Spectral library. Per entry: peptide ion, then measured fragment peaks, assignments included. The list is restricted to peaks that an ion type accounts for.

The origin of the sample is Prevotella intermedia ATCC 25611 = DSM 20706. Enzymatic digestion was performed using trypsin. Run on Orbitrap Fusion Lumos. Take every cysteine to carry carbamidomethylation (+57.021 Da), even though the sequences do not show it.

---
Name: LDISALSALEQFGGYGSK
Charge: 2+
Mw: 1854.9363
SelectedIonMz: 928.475
mz_array: [120.080, 129.102, 130.087, 136.076, 147.113, 159.077, 201.124, 229.118, 243.135, 254.150, 272.161, 291.167, 298.141, 316.151, 342.202, 385.248, 387.188, 411.224, 429.236, 454.230, 472.277, 482.262, 500.272, 511.253, 568.274, 715.341, 826.378, 843.399, 954.428, 955.430, 972.441, 1085.527, 1156.562, 1243.596, 1356.683, 1357.684, 1427.716, 1514.749, 1515.745]
intensity_array: [12, 11, 7, 11, 20, 12, 43, 48, 12, 55, 38, 41, 19, 15, 26, 13, 37, 17, 25, 36, 14, 40, 48, 29, 89, 63, 27, 33, 14, 15, 67, 53, 50, 100, 33, 34, 14, 19, 28]
annotation: ["imm(F)", "y1-H2O", "y1-NH3", "imm(Y)", "y1", "SA internal", "a2", "b2", "LE internal", "ISA-H2O internal", "ISA internal", "y3", "DIS-H2O internal", "DIS internal", "b3", "ISAL internal", "DISA internal", "b4-H2O", "b4", "y4", "a5", "b5-H2O", "b5", "y5", "y6", "y7", "y8-NH3", "y8", "y9-H2O", "y9-H2O isotope", "y9", "y10", "y11", "y12", "y13", "y13 isotope", "y14", "y15", "y15 isotope"]
Posterior probability: 0.99

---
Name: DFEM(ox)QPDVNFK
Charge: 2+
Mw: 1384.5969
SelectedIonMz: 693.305
mz_array: [101.071, 102.055, 120.081, 129.102, 130.086, 147.113, 213.087, 235.108, 259.075, 263.103, 276.101, 277.085, 294.181, 312.156, 374.135, 387.134, 391.198, 392.145, 405.143, 408.224, 426.199, 507.293, 539.181, 573.267, 603.240, 622.322, 661.305, 667.239, 702.347, 719.372, 829.420, 830.405, 847.433, 930.467, 994.465, 1059.510, 1123.507]
intensity_array: [4, 4, 26, 8, 5, 13, 7, 69, 18, 28, 17, 13, 13, 3, 4, 7, 7, 22, 4, 25, 9, 19, 10, 8, 4, 12, 3, 3, 5, 100, 9, 29, 8, 8, 13, 5, 5]
annotation: ["imm(Q)", "imm(E)", "imm(F)", "y1-H2O", "y1-NH3", "y1", "PD internal", "a2", "EM(ox)-H2O internal", "b2", "M(ox)Q internal", "EM(ox) internal", "y2", "PDV internal", "b3-H2O", "EM(ox)Q-H2O internal", "y3-NH3", "b3", "EM(ox)Q internal", "y3", "PDVN internal", "y4", "b4", "PDVNF internal", "b5-CH4SO", "y5", "precursor-CH4SO 2+", "b5", "y6-NH3", "y6", "y7-H2O", "y7-NH3", "y7", "y8-CH4SO", "y8", "y9-CH4SO", "y9"]
Posterior probability: 0.99

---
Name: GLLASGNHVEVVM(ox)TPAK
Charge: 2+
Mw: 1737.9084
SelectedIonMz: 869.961
mz_array: [110.071, 129.102, 130.086, 141.102, 143.118, 147.113, 169.097, 171.113, 218.150, 237.135, 270.145, 284.197, 297.193, 309.131, 315.203, 327.240, 329.183, 355.234, 396.164, 398.241, 416.251, 442.267, 481.278, 499.288, 563.287, 563.801, 564.302, 598.357, 620.821, 649.333, 660.850, 662.354, 692.848, 696.367, 697.425, 719.859, 722.395, 728.367, 733.365, 750.390, 752.910, 761.422, 784.909, 821.462, 826.468, 832.435, 837.963, 849.458, 860.957, 861.453, 872.454, 890.465, 925.536, 961.478, 978.500, 989.533, 1049.572, 1059.550, 1060.543, 1062.592, 1077.568, 1126.592, 1148.641, 1159.616, 1176.636, 1233.657, 1240.632, 1259.674, 1297.655, 1320.690, 1323.672, 1360.718, 1361.725, 1384.688, 1391.726, 1406.711, 1407.709, 1424.718, 1455.725]
intensity_array: [4, 10, 6, 4, 13, 19, 8, 21, 14, 3, 3, 46, 7, 4, 100, 4, 3, 11, 4, 6, 24, 4, 3, 11, 16, 6, 6, 9, 3, 5, 7, 16, 14, 8, 6, 3, 13, 14, 4, 29, 8, 11, 12, 11, 16, 3, 39, 24, 11, 18, 4, 31, 16, 3, 29, 20, 7, 4, 5, 10, 28, 11, 7, 4, 29, 7, 3, 7, 8, 15, 9, 5, 5, 12, 9, 6, 6, 8, 8]
annotation: ["imm(H)", "y1-H2O", "y1-NH3", "PA-CO internal", "a2", "y1", "PA internal", "b2", "y2", "HV internal", "TPA internal", "b3", "y3-H2O", "GNH internal", "y3", "a4", "LASG internal", "b4", "SGNH internal", "y4-H2O", "y4", "b5", "b6-H2O", "b6", "y5", "y10 2+", "y10 2+ isotope", "y6-CH4SO", "y11 2+", "y12 2+", "y13-CH4SO 2+", "y6", "y13 2+", "y14-CH4SO 2+", "y7-CH4SO", "y14-NH3 2+", "a8", "y14 2+", "b8-NH3", "b8", "y15-CH4SO 2+", "y7", "y15 2+", "a9", "y8-CH4SO", "b9-NH3", "precursor-CH4SO 2+", "b9", "precursor-H2O 2+", "precursor-NH3 2+", "y8-H2O", "y8", "y9-CH4SO", "b10-NH3", "b10", "y9", "a11", "b11-H2O", "b11-NH3", "y10-CH4SO", "b11", "y10", "a12", "b12-NH3", "b12", "y12-CH4SO", "y11", "b13-CH4SO", "y12", "y13-CH4SO", "b13", "b14-CH4SO", "b14-CH4SO isotope", "y13", "y14-CH4SO", "b14-H2O", "b14-H2O isotope", "b14", "y14"]
Posterior probability: 0.99

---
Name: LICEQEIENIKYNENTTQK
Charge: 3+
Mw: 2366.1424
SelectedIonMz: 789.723
mz_array: [129.102, 130.086, 133.043, 136.076, 147.113, 199.181, 227.176, 258.146, 275.172, 376.220, 387.153, 387.208, 418.139, 470.262, 547.183, 563.282, 591.309, 676.841, 720.356, 741.368, 797.911, 834.397, 862.429, 917.459, 917.948, 926.466, 980.440, 990.982, 997.460, 1062.480, 1070.995, 1125.554, 1238.638, 1352.683, 1353.678, 1481.724, 1594.802]
intensity_array: [62, 14, 20, 15, 31, 100, 18, 12, 14, 14, 8, 13, 21, 42, 24, 7, 12, 8, 15, 15, 12, 21, 19, 11, 19, 15, 7, 21, 38, 14, 45, 41, 9, 14, 16, 17, 13]
annotation: ["y1-H2O", "y1-NH3", "imm(C(cam))", "imm(Y)", "y1", "a2", "b2", "y2-NH3", "y2", "y3", "EQE internal", "b3", "CEQ internal", "IENI internal", "CEQE internal", "y9 2+", "y5", "y11 2+", "y6", "y12 2+", "y13 2+", "y7", "y14 2+", "y15-H2O 2+", "y15-NH3 2+", "y15 2+", "y8-NH3", "y16 2+", "y8", "y17-NH3 2+", "y17 2+", "y9", "y10", "y11", "b11-NH3", "y12", "y13"]
Posterior probability: 0.99

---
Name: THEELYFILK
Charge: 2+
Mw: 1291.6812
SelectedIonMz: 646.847
mz_array: [102.055, 110.071, 120.081, 129.102, 130.086, 136.076, 147.113, 211.119, 221.103, 227.175, 233.165, 239.114, 242.186, 243.134, 260.197, 261.160, 267.109, 311.140, 350.145, 354.164, 368.156, 372.176, 373.281, 374.244, 424.224, 497.199, 520.349, 553.264, 592.271, 596.324, 610.284, 637.847, 638.345, 683.413, 745.352, 755.330, 773.346, 796.494, 892.420, 902.400, 920.413, 925.537, 1033.497, 1036.569, 1054.581]
intensity_array: [3, 16, 27, 39, 19, 21, 40, 11, 4, 3, 4, 100, 9, 3, 45, 3, 8, 3, 4, 3, 31, 7, 15, 3, 8, 15, 17, 6, 4, 42, 18, 6, 9, 8, 4, 5, 36, 10, 7, 7, 51, 24, 17, 5, 65]
annotation: ["imm(E)", "imm(H)", "imm(F)", "y1-H2O", "y1-NH3", "imm(Y)", "y1", "a2", "b2-H2O", "IL internal", "FI-CO internal", "b2", "y2-H2O", "EL internal", "y2", "FI internal", "HE internal", "YF internal", "b3-H2O", "EEL-H2O internal", "b3", "EEL internal", "y3", "FIL internal", "LYF internal", "b4", "y4", "ELYF internal", "b5-H2O", "y9 2+", "b5", "precursor-H2O 2+", "precursor-H2O 2+ isotope", "y5", "a6", "b6-H2O", "b6", "y6", "a7", "b7-H2O", "b7", "y7", "b8", "y8-H2O", "y8"]
Posterior probability: 0.99